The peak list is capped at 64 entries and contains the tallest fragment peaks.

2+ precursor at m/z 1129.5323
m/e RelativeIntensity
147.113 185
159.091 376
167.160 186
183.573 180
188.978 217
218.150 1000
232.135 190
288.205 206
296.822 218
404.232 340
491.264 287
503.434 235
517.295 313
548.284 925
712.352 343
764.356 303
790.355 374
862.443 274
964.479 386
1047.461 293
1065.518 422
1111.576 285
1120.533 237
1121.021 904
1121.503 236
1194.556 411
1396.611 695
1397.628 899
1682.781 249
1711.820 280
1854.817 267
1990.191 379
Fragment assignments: 218.15 y2, 548.28 y5, 1121.02 parent-NH3 2+, 1396.61 b12, 1065.52 b9, 1194.56 b10, 964.48 b8, 159.09 imm(W), 790.36 b14-H2O 2+, 404.23 y3, 764.36 b6, 1047.46 y10-NH3, 491.26 y4, 862.44 y8, 1854.82 b17, 1120.53 parent-H2O 2+, 147.11 y1
Peptide candidates:
- YRESVETVTESDNSIGSWAK 99%
Mods: none
Formula: C96H148N26O37
Mass error: +0.1 ppm
Intensity explained: 63%
Bond coverage: 10 of 19
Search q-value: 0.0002
Neutral mass: 2257.050 Da
Order not fixed by the main ion series: Y1-E6, T7-V8, S11-D12, N13-I15

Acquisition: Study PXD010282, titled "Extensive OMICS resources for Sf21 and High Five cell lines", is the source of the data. The study covers Spodoptera frugiperda and Trichoplusia ni. Sample details: strain: High Five; material: cells; extract: tryptic peptides, high pH reversed-phase prefractionated; method: MaxQuant Andromeda peak list, HCD FTMS. Cleaved with trypsin. Fragment m/z values are singly charged equivalents where a charge could be assigned, and as recorded otherwise.